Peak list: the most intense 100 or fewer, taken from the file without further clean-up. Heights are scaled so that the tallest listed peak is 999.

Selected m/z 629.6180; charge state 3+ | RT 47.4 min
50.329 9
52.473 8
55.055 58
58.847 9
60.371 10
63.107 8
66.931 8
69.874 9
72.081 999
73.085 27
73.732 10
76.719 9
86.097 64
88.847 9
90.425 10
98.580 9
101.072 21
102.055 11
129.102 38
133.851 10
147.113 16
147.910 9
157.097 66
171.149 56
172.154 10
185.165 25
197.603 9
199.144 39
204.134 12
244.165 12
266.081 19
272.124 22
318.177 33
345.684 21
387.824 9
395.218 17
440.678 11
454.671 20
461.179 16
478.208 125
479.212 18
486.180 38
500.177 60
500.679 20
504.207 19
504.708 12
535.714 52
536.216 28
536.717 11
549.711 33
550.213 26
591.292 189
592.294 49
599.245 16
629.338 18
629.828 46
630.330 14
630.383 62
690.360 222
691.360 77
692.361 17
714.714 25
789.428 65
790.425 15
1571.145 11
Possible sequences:
1) VGDEEHDGC[Carbamidomethyl]VVVIC[Carbamidomethyl]NGK | 99%
Modified residues: carbamidomethylation on C9 and carbamidomethylation on C14; Precursor mass error: +1.2 ppm; Organism: Cryptococcus neoformans; Neutral mass: 1885.832 Da; Residues whose order the peaks leave open: V1-G2, E4-C9
Peaks accounted for:
72.081	imm. V
690.360	y6
591.292	y5
478.208	y4
691.360	y6 iso1
157.097	b2
789.428	y7
86.097	imm. L/I
500.177	b9++
171.149	internal VV-CO
592.294	y5 iso1
199.144	internal VV
129.102	a2
318.177	y3
549.711	b10++
73.085	imm. V iso1
550.213	b10++ iso1
272.124	b3
345.684	y6++
500.679	b9++ iso1
479.212	y4 iso1
692.361	y6 iso2
395.218	y7++
599.245	b11++
147.113	y1
461.179	y4-NH3
790.425	y7 iso1
204.134	y2
102.055	imm. E
172.154	internal VV-CO iso1

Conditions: Species of origin: Cryptococcus neoformans VNI. The study asks how combined iron and copper exposure changes the cytoplasmic proteome of two clinical isolates of Cryptococcus neoformans var. grubii VNI with high and low pathogenicity. Each isolate was grown in minimal medium with or without 50 µM iron plus 500 µM copper, in four biological replicates, and the conditions were compared by label-free quantitative proteomics. Experimental condition: strain: clinical isolate 2807 (VNI); material: cytoplasmic protein extract of yeast cells; medium: minimal medium. Protease: trypsin. Acquisition instrument: Q Exactive HF.